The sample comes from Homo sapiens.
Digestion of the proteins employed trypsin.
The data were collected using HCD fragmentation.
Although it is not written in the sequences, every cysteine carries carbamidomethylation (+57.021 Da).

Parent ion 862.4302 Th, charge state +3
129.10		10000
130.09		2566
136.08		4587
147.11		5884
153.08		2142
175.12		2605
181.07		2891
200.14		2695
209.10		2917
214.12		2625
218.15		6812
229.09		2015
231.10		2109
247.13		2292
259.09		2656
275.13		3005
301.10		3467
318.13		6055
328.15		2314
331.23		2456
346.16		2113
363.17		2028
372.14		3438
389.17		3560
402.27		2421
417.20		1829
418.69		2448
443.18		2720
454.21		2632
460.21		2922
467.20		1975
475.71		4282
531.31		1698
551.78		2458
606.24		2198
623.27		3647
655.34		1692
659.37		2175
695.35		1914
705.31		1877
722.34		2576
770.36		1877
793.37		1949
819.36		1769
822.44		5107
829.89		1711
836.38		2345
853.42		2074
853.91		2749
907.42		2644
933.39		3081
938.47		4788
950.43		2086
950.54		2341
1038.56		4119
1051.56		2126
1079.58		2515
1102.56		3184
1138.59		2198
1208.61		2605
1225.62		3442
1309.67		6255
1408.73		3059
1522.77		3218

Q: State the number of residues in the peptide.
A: Residue count: 22.

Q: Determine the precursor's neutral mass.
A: 2584.269 Da, found by subtracting 1.00728 from the m/z and multiplying the difference by 3.

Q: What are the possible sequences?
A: (+43.01)-HHAAYVNNLNVTEEKYQEALAK
How sure: 0.99

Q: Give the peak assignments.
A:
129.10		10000 [y1-H2O+]
130.09		2566 [y1-NH3+]
136.08		4587 [Y immonium]
147.11		5884 [y1+]
153.08		2142 [a1+]
175.12		2605 [none]
181.07		2891 [b1+]
200.14		2695 [y2-H2O+]
209.10		2917 [int(HA)]
214.12		2625 [int(VN)]
218.15		6812 [y2+]
229.09		2015 [int(NN)]
231.10		2109 [int(TE)]
247.13		2292 [none]
259.09		2656 [int(EE)]
275.13		3005 [none]
301.10		3467 [none]
318.13		6055 [b2+]
328.15		2314 [none]
331.23		2456 [y3+]
346.16		2113 [none]
363.17		2028 [none]
372.14		3438 [none]
389.17		3560 [b3+]
402.27		2421 [y4+]
417.20		1829 [none]
418.69		2448 [b7++]
443.18		2720 [none]
454.21		2632 [none]
460.21		2922 [b4+]
467.20		1975 [b8-NH3++]
475.71		4282 [b8++]
531.31		1698 [y5+]
551.78		2458 [none]
606.24		2198 [none]
623.27		3647 [b5+]
655.34		1692 [y11++]
659.37		2175 [y6+]
695.35		1914 [none]
705.31		1877 [none]
722.34		2576 [b6+]
770.36		1877 [none]
793.37		1949 [none]
819.36		1769 [b7-NH3+]
822.44		5107 [y7+]
829.89		1711 [none]
836.38		2345 [b7+]
853.42		2074 [none]
853.91		2749 [none]
907.42		2644 [none]
933.39		3081 [b8-NH3+]
938.47		4788 [none]
950.43		2086 [b8+]
950.54		2341 [y8+]
1038.56		4119 [none]
1051.56		2126 [none]
1079.58		2515 [y9+]
1102.56		3184 [none]
1138.59		2198 [none]
1208.61		2605 [y10+]
1225.62		3442 [none]
1309.67		6255 [y11+]
1408.73		3059 [y12+]
1522.77		3218 [y13+]

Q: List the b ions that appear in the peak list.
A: b1, b2, b3, b4, b5, b6, b7 and b8.